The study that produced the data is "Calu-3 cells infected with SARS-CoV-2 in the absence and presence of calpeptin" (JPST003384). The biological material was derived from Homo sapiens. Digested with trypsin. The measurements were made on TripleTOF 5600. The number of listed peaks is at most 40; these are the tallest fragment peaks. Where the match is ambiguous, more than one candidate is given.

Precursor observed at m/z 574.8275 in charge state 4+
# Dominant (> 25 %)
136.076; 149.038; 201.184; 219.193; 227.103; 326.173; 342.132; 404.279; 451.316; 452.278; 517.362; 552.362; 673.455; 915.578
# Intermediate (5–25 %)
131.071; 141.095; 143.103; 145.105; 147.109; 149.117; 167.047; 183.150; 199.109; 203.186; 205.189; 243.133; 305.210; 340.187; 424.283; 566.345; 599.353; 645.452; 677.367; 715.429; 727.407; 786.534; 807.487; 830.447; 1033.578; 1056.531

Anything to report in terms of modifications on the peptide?
Yes. What should be reported: an iTRAQ 8-plex tag on the N-terminus and an iTRAQ 8-plex tag on K15.

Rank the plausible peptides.
(+304.21)-VIGVLEPLDPEDYTK(+304.21)
Chance of being right: 0.99

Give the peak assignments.
- 136.076: immonium Y
- 227.103: internal EP
- 243.133: internal LE
- 305.210: whole tag
- 340.187: internal LEP
- 404.279: b1
- 451.316: y1
- 517.362: b2
- 552.362: y2
- 645.452: a4
- 673.455: b4
- 715.429: y3
- 786.534: b5
- 830.447: y4
- 915.578: b6

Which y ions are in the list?
y1, y2, y3 and y4.

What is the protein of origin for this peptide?
Elongation factor G, mitochondrial (GFM1, Q96RP9), residues 552 to 566.

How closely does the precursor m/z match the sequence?
With a calculated m/z of 574.8279, the error comes to -0.6 ppm.

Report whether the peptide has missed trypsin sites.
No, none.